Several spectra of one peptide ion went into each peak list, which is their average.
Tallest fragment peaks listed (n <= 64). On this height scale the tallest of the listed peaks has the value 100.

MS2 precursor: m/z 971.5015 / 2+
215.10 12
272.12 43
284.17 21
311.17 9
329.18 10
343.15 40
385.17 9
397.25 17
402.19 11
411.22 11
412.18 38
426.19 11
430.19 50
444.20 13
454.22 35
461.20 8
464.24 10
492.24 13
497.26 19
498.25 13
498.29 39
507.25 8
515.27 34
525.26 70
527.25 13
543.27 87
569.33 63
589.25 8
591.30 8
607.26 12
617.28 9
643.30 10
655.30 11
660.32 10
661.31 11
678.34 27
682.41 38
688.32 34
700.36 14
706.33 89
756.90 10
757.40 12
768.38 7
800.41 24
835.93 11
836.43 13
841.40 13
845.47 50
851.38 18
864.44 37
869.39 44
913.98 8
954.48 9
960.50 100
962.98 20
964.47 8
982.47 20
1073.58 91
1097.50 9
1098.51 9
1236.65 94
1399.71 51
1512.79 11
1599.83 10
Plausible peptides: {"DVGASLYYIDYIATLHK": "99%"}
Modified residues: none | Elemental formula: C91H136N20O27 | Monoisotopic mass: 1940.9884 Da | Explained intensity: 85% | Stretches of unproven order: H16-K17
Assignments: 284.17 [y2], 397.25 [y3], 498.29 [y4], 569.33 [y5], 682.41 [y6], 845.47 [y7], 960.50 [y8], 1073.58 [y9], 1236.65 [y10], 1399.71 [y11], 700.36 [y11++], 1512.79 [y12], 756.90 [y12++], 1599.83 [y13], 800.41 [y13++], 835.93 [y14++], 864.44 [y15++], 913.98 [y16++], 215.10 [b2], 272.12 [b3], 343.15 [b4], 430.19 [b5], 543.27 [b6], 706.33 [b7], 869.39 [b8], 982.47 [b9], 1097.50 [b10], 412.18 [b5-H2O], 525.26 [b6-H2O], 688.32 [b7-H2O], 851.38 [b8-H2O], 964.47 [b9-H2O], 402.19 [a5], 515.27 [a6], 678.34 [a7], 841.40 [a8], 954.48 [a9], 962.98 [p-NH3++], 329.18 [int. GASL], 527.25 [int. SLYY], 757.40 [y12++ M+1], 836.43 [y14++ M+1], 1098.51 [b10 M+1]

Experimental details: The sample under study is from Zea mays. The spectra were recorded with CID fragmentation.